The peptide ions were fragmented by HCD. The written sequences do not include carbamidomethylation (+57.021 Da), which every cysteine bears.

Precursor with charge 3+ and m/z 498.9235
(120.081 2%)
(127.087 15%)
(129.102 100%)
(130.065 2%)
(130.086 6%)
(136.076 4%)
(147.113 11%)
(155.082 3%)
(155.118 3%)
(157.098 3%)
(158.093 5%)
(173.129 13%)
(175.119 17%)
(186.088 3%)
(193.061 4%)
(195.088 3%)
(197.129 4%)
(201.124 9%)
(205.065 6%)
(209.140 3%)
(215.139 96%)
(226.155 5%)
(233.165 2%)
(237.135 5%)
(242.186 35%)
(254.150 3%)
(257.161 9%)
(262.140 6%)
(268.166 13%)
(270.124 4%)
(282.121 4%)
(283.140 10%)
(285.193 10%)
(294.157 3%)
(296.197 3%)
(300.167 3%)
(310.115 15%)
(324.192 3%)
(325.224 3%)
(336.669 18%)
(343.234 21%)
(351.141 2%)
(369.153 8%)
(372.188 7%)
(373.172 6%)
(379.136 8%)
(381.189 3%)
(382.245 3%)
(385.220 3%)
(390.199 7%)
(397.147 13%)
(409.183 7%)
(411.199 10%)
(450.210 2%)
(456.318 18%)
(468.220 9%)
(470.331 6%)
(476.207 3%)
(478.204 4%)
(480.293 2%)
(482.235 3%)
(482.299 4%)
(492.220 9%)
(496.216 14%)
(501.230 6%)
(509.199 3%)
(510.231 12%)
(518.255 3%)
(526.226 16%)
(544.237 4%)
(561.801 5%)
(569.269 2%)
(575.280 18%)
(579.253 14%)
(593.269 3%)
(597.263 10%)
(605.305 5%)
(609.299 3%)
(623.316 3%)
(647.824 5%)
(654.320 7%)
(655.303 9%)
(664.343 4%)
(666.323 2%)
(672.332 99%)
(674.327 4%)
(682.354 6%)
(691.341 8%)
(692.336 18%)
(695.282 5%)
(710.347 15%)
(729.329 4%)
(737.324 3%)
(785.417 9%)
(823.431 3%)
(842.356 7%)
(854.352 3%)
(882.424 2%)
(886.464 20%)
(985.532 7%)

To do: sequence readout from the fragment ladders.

The precursor at m/z 498.9235, charge 3+, has a neutral mass of 1493.749 Da.

Reading from the C-terminal end, the y series starts at water plus a proton (19.018):
y1 147.113: +128.095 = K
y2 262.140: +115.027 = D
y3 390.199: +128.059 = Q
y4 518.255: +128.056 = Q
y5 575.280: +57.025 = G
y6 672.332: +97.052 = P
y7 785.417: +113.085 = L/I
y8 886.464: +101.047 = T
y9 985.532: +99.068 = V
Subtracting the last y ion from MH+: 509.22 = residues left unassigned

Reading the b ions from the N-terminus, with a proton (1.007) as the start:
b2 201.124: +200.117 = maybe L/I + S, or T + V; order not shown
b4 373.172: +172.048 = maybe D + G; order not shown
b5 510.231: +137.059 = H
b6 609.299: +99.068 = V
b7 710.347: +101.048 = T
b8 823.431: +113.084 = L/I

The steps fix <gap 200.117><gap 172.048>HVTLPGQQDK, where a mass stands for residues that they leave open. L is written for L/I.

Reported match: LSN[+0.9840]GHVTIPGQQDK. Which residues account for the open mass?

LS weighs 200.116, for the gap of 200.117.
N[+0.9840]G weighs 172.048, for the gap of 172.048.
The whole peptide comes to 1493.747 Da, against 1493.749 measured.

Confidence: 99%
Annotation: [(129.102, "y1-H2O"), (130.086, "y1-NH3"), (147.113, "y1"), (173.129, "a2"), (201.124, "b2"), (262.140, "y2"), (268.166, "internal IPG"), (283.140, "internal PGQ"), (294.157, "internal GHV"), (310.115, "internal N[+0.9840]GH"), (336.669, "y6^2"), (372.188, "y3-H2O"), (373.172, "b4"), (390.199, "y3"), (397.147, "internal SN[+0.9840]GH"), (409.183, "internal N[+0.9840]GHV"), (411.199, "internal PGQQ"), (482.235, "a5"), (492.220, "b5-H2O"), (501.230, "y4-NH3"), (510.231, "b5"), (518.255, "y4"), (526.226, "internal PGQQD"), (561.801, "y10^2"), (575.280, "y5"), (609.299, "b6"), (647.824, "y12^2"), (654.320, "y6-H2O"), (655.303, "y6-NH3"), (672.332, "y6"), (682.354, "a7"), (691.341, "y13^2"), (692.336, "b7-H2O"), (710.347, "b7"), (785.417, "y7"), (823.431, "b8"), (886.464, "y8"), (985.532, "y9")]